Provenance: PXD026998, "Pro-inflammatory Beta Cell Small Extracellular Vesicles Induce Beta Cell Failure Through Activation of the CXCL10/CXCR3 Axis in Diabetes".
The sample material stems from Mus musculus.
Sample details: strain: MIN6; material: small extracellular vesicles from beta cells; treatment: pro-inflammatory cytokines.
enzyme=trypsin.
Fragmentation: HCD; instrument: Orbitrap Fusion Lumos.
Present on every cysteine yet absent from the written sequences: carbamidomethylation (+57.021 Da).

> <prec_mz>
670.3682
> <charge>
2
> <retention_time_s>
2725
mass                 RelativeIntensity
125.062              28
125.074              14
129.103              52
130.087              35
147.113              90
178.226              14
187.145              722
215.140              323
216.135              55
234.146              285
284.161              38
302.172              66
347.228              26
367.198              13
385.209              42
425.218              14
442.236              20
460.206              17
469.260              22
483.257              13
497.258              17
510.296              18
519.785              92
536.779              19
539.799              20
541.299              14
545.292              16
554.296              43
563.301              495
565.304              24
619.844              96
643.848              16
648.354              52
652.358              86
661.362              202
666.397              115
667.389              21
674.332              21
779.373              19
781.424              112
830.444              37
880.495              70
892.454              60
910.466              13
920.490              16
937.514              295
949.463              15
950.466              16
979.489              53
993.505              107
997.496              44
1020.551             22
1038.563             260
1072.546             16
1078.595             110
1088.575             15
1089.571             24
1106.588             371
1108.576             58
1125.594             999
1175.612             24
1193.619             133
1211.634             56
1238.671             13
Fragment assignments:
129.10  y1-18
130.09  y1-17
147.11  y1
187.15  a2
215.14  b2
216.14  y2-18
234.15  y2
284.16  b3-18
302.17  b3
347.23  y3
385.21  b4-18
442.24  b5-18
469.26  y8^2+
497.26  b9^2+
510.30  y4
519.79  y9^2+
541.30  b6-18
554.30  y10-18^2+
563.30  y10^2+
619.84  y11^2+
661.36  precursor-18^2+
666.40  y5
674.33  b7
781.42  y6
830.44  b8
880.50  y7
920.49  y8-17
937.51  y8
993.51  b9
1020.55  y9-18
1038.56  y9
1078.60  a10
1088.58  b10-18
1089.57  b10-17
1106.59  b10
1108.58  y10-17
1125.59  y10
1175.61  b11-18
1193.62  b11
1238.67  y11
Sequences that fit:
1. TLSTGVDRYISK: 0.99
PTMs: none
Molecular formula: C58H98N16O20
Precursor error: +5.6 ppm
Share of listed intensity explained: 89%
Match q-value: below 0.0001
Protein's organism: Bos taurus
Observed mass: 1338.722 Da
Stretches of unproven order: none